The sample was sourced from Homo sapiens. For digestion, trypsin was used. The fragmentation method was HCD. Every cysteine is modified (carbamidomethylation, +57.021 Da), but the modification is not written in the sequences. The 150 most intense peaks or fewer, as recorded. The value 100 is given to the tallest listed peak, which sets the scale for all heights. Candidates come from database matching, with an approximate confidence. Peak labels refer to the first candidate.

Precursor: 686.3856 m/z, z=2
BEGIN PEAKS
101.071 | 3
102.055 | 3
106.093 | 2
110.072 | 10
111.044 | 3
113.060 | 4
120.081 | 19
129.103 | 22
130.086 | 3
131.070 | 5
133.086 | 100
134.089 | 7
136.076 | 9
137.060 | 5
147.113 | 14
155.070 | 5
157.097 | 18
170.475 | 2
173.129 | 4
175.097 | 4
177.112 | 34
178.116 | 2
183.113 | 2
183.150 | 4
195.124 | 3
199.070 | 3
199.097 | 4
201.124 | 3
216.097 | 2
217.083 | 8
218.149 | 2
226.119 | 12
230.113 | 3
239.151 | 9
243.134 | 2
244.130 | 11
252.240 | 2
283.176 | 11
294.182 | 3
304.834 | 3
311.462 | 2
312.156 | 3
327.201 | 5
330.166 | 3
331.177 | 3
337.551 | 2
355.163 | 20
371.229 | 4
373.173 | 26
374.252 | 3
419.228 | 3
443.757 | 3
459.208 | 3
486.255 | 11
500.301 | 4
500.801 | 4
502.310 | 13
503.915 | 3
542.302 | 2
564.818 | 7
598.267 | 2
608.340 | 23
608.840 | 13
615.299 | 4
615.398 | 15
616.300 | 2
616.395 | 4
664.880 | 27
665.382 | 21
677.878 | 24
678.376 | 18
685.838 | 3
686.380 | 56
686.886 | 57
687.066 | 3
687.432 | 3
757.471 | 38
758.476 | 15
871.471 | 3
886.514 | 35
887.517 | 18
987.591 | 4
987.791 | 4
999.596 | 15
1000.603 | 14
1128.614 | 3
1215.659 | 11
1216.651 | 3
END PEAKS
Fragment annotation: 147.113 = y1+ +K; 218.149 = y2+ +A; 374.252 = y3+ +R; 502.310 = y4+ +Q; 615.398 = y5+ +L; 757.471 = y7+ +AA; 886.514 = y8+ +E; 443.757 = y8++; 999.596 = y9+ +L; 500.301 = y9++; 564.818 = y10++ +E; 1215.659 = y11+ +S; 608.340 = y11++; 157.097 = b1+ +(carb)-L; 244.130 = b2+ +S; 373.173 = b3+ +E; 486.255 = b4+ +L; 615.299 = b5+ +E; 130.086 = y1-NH3+; 201.124 = y2-NH3+; 226.119 = b2-H2O+; 355.163 = b3-H2O+; 129.103 = a1+; 677.878 = p-NH3++; 686.380 = p++; 199.070 = int SE-H2O; 217.083 = int SE; 243.134 = int EL; 312.156 = int SEL-H2O; 330.166 = int SEL; 459.208 = int SELE; 101.071 = imm(Q); 102.055 = imm(E); 500.801 = y9++ isotope; 608.840 = y11++ isotope; 616.300 = b5+ isotope; 616.395 = y5+ isotope; 678.376 = p-NH3++ isotope; 686.886 = p++ isotope; 758.476 = y7+ isotope; 887.517 = y8+ isotope; 1000.603 = y9+ isotope
Rank 1: (carb)-LSELEAALQRAK (almost certain)
Modified residues: carbamylation on the N-terminus | Precursor mass error: +3.5 ppm | Intensity explained: 61% | Bonds covered: 10 of 11 | From protein: Keratin, type II cytoskeletal 8 (KRT8, P05787) | Organism: Homo sapiens | Precursor neutral mass: 1370.757 Da